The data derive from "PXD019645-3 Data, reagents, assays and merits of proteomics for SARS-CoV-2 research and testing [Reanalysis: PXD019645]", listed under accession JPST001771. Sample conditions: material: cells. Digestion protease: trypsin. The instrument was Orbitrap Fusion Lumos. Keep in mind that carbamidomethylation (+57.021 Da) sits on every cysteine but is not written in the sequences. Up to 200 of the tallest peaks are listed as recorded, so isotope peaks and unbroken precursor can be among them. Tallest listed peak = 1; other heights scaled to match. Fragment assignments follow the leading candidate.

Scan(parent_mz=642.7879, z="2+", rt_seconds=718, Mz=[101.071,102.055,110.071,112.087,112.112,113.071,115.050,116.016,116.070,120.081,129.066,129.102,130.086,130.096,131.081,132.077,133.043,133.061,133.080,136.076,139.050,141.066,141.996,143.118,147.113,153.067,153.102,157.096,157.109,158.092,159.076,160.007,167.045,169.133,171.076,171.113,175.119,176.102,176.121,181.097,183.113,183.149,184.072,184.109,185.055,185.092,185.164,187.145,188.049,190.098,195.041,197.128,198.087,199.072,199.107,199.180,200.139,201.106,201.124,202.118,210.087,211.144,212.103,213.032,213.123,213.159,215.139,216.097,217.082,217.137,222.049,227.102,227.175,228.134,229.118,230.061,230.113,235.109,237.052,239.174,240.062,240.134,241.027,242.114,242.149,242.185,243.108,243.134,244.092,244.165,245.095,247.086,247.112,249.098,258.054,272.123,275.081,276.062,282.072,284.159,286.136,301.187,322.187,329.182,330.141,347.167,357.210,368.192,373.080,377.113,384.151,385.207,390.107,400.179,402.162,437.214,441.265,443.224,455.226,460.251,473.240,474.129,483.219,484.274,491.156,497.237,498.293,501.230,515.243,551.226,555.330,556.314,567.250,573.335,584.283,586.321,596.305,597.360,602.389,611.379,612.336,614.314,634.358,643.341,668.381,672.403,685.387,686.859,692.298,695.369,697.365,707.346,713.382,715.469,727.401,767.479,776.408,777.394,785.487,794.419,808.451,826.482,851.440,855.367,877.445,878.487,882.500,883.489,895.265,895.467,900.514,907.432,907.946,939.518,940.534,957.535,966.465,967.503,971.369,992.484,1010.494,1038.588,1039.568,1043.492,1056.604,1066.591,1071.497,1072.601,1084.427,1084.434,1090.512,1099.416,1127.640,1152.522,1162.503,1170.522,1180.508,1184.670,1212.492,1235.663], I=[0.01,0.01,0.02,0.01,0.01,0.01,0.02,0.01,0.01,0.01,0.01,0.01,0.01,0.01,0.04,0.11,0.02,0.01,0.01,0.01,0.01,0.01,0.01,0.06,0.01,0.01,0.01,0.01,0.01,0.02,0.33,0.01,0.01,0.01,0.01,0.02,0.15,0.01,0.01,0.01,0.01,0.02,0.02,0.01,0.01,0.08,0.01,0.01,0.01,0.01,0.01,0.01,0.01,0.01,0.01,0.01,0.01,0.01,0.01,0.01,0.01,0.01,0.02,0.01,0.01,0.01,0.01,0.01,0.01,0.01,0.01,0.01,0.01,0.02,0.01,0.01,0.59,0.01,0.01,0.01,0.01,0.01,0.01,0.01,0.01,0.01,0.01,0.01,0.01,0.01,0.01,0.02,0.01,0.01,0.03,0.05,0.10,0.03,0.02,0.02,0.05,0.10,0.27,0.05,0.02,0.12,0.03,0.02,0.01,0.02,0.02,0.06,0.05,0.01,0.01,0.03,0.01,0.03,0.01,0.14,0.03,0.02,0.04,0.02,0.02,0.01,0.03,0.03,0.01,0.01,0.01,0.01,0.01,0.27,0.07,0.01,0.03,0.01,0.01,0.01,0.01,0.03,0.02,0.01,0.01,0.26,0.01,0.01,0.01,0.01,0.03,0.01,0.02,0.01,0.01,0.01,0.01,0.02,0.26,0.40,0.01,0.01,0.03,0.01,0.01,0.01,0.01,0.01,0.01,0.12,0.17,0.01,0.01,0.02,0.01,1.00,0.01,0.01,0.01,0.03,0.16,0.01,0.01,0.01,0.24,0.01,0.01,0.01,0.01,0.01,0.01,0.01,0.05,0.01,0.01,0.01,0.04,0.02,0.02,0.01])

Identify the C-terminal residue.
That is arginine (R).

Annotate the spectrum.
175.119	y1
322.187	y2
437.214	y3
584.283	y4
697.365	y5
794.419	y6
895.467	y7
1010.494	y8
1170.522	y9
275.081	b2
390.107	b3
491.156	b4
157.109	y1-H2O
158.092	y1-NH3
567.250	y4-NH3
776.408	y6-H2O
777.394	y6-NH3
992.484	y8-H2O
497.237	y8-NH3^2
1152.522	y9-H2O
258.054	b2-NH3
373.080	b3-NH3
474.129	b4-NH3
247.086	a2
377.113	internal CDT
473.240	internal PIFD
112.087	immonium R-NH3
120.081	immonium F
133.043	immonium C(cam)
176.121	y1+i

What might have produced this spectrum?
#1 NCDTPIFDFR, very high

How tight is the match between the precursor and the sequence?
A theoretical m/z of 642.7875 puts the error at +0.6 ppm.

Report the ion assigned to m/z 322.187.
For m/z 322.187, the assignment is y2: the last 2 residues (FR), charge 1+.

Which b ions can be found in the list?
b2, b3 and b4.

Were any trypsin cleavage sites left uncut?
None present.